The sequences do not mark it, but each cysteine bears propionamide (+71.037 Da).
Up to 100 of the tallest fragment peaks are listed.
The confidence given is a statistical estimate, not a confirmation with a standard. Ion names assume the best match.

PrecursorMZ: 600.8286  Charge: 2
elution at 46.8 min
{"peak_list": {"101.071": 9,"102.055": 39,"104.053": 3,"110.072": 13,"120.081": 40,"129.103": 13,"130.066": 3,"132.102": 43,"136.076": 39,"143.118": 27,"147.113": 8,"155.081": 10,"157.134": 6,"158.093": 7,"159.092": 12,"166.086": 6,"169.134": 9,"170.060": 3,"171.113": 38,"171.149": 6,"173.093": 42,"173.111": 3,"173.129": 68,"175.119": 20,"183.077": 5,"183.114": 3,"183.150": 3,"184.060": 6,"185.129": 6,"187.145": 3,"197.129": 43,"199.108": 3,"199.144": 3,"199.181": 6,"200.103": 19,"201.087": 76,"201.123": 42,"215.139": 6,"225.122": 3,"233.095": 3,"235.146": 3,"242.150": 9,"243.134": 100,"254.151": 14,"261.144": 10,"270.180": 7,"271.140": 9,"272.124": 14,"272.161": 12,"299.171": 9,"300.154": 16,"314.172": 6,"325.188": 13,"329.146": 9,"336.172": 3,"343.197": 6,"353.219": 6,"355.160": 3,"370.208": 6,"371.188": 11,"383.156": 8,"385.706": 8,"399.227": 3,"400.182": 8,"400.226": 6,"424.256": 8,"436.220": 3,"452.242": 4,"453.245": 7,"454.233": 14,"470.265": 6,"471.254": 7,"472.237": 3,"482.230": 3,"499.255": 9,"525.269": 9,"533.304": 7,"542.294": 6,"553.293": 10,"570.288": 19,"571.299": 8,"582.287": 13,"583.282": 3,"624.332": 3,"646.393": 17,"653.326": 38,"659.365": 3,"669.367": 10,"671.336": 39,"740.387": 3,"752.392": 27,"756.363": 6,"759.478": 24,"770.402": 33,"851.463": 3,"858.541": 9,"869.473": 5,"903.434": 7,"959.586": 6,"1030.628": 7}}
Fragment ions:
ion	m/z
y1 +L	132.10
y2 +E	261.14
b2 +TV	201.12
b3 +A	272.16
b4 +Q	400.23
b5 +A	471.25
b7 +EA	671.34
b8 +V	770.40
b9 +V	869.47
y2-H2O	243.13
y3-H2O	314.17
b2-H2O	183.11
b3-H2O	254.15
b5-H2O	453.25
b5-NH3	454.23
b6-H2O	582.29
b6-NH3	583.28
b7-H2O	653.33
b8-H2O	752.39
b9-H2O	851.46
a2	173.13
AVV internal	270.18
AQA internal	271.14
AEA internal	272.12
VAQ internal	299.17
EAV internal	300.15
QAE internal	329.15
VAQA internal	370.21
EAVV internal	399.23
AQAE internal	400.18
Imm-Q	101.07
Imm-E	102.06
Peptide: TVAQAEAVVAEL (0.99)
Calculated monoisotopic mass: 1199.6398 Da
Matched intensity: 45%
Bonds covered: 9 of 11
Measured neutral mass: 1199.643 Da

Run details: The protease here was trypsin. The data come from Q Exactive.